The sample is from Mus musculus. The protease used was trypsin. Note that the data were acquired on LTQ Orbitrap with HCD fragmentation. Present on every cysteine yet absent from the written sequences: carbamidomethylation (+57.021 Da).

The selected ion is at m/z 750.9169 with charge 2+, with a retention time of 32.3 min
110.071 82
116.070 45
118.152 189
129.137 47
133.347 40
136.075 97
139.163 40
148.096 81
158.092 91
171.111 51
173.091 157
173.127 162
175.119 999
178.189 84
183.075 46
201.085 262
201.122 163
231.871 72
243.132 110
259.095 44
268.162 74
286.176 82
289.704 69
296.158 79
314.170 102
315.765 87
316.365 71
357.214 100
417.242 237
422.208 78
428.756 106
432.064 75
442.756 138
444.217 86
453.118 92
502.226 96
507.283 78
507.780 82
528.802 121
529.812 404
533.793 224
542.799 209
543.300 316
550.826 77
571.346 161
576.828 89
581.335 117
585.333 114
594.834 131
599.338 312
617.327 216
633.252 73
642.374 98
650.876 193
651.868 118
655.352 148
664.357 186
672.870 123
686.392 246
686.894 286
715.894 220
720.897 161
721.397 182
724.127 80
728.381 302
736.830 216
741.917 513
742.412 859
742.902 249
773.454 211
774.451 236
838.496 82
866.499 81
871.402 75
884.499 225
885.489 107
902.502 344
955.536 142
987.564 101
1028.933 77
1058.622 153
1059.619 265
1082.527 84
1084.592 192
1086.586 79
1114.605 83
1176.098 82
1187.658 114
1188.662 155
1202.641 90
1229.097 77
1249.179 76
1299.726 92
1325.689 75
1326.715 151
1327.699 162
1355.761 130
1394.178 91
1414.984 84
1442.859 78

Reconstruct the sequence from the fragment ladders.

For precursor m/z 750.9169 and charge 2+: neutral mass 1499.819 Da.

Reading the y ions from the C-terminus, with water plus a proton (19.018) as the start:
y1 175.119: +156.101 = R
y3 417.242: +242.123 = a gap that could be E + L/I, or K + N
y5 617.327: +200.085 = a gap that could be A + E
y6 773.454: +156.127 = K(+28.03)
y7 902.502: +129.048 = E
y8 1058.622: +156.120 = K(+28.03)
y9 1187.658: +129.036 = E
From the final y ion to the whole peptide (MH+): 313.17 = a gap, not read here

b ladder, starting at 1.007 for a proton, read from the N-terminus:
b2 201.085: +200.078 = a gap that could be A + E
b3 314.170: +113.085 = L/I
b(n) 599.338: +285.168 = a gap, not read here
b(n) 728.381: +129.043 = E
b(n) 884.499: +156.118 = K(+28.03)
b(n) 955.536: +71.037 = A
b(n) 1084.592: +129.056 = E
b(n) 1326.715: +242.123 = a gap that could be E + L/I, or K + N
Interval from the last b ion to the full peptide (MH+ less H2O): 156.10 = R

So far the sequence reads <200.078>LEK(me2)EK(me2)AE<242.123>R, with masses in place of the unread parts. Leu and Ile weigh the same, so both are written L.

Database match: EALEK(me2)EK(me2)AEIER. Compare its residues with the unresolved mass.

200.078: EA, 200.080 by calculation
242.123: IE, 242.127 by calculation
Total: 1499.820 Da calculated, 1499.819 Da from the precursor.

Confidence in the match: 0.90
Peaks accounted for: 158.092 y1-NH3; 173.091 a2; 175.119 y1; 183.075 b2-H2O; 201.085 b2; 243.132 int LE; 286.176 a3; 296.158 b3-H2O; 314.170 b3; 357.214 int EK(me2)A; 417.242 y3; 442.756 b7^2; 529.812 y8^2; 533.793 b9-H2O^2; 542.799 b9^2; 571.346 a5; 581.335 b5-H2O; 585.333 y9-H2O^2; 599.338 b5; 617.327 y5; 642.374 y10-NH3^2; 650.876 y10^2; 655.352 b11-NH3^2; 686.392 y11^2; 686.894 y11^2 13C; 728.381 b6; 741.917 precursor-H2O^2; 742.412 precursor-NH3^2; 773.454 y6; 866.499 b7-H2O; 884.499 b7; 902.502 y7; 955.536 b8; 1058.622 y8; 1084.592 b9; 1187.658 y9; 1188.662 y9 13C; 1326.715 b11